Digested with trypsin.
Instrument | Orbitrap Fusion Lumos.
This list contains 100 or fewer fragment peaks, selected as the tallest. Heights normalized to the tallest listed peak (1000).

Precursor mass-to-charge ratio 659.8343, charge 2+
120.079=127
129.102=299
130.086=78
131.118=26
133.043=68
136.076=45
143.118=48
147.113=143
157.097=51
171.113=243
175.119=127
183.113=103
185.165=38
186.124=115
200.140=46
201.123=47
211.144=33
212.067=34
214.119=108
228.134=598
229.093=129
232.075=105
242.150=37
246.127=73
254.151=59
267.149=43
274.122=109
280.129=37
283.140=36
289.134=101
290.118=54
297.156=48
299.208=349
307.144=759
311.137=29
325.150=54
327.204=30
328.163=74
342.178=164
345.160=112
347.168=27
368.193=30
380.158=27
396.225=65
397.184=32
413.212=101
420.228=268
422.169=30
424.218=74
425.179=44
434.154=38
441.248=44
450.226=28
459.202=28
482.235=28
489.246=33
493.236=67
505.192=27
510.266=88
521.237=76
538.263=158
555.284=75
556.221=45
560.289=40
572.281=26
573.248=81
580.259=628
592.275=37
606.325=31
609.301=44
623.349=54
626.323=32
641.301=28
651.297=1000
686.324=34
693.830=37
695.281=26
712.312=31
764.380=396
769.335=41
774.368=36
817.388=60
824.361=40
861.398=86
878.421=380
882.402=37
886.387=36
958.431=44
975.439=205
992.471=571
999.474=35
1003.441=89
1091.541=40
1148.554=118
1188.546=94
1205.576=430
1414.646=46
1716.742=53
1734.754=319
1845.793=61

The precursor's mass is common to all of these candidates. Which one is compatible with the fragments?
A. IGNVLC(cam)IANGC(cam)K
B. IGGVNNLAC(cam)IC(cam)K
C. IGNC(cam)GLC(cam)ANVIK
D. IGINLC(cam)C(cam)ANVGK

The answer is B.

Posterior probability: 99%
Ions assigned:
ion	m/z
y1+	147.113
y2+	307.144
y3+	420.228
y4+	580.259
y5+	651.297
y6+	764.380
y7+	878.421
y8+	992.471
y9+	1091.541
y10+	1148.554
y11+	1205.576
b2+	171.113
b3+	228.134
b4+	327.204
b5+	441.248
b6+	555.284
y1-H2O+	129.102
y1-NH3+	130.086
y2-H2O+	289.134
y2-NH3+	290.118
y7-NH3+	861.398
y8-NH3+	975.439
y11-NH3+	1188.546
b5-NH3+	424.218
b6-NH3+	538.263
a2+	143.118
a3+	200.140
a4+	299.208
internal GV	157.097
internal VN-CO	186.124
internal VN	214.119
internal NN	229.093
internal AC(cam)	232.075
internal C(cam)I-CO	246.127
internal C(cam)I	274.122
internal VNN	328.163
internal NNL	342.178
internal LAC(cam)	345.160
internal NNLA	413.212
internal C(cam)IC(cam)	434.154
internal NLAC(cam)	459.202
internal AC(cam)IC(cam)	505.192
immonium C(cam)	133.043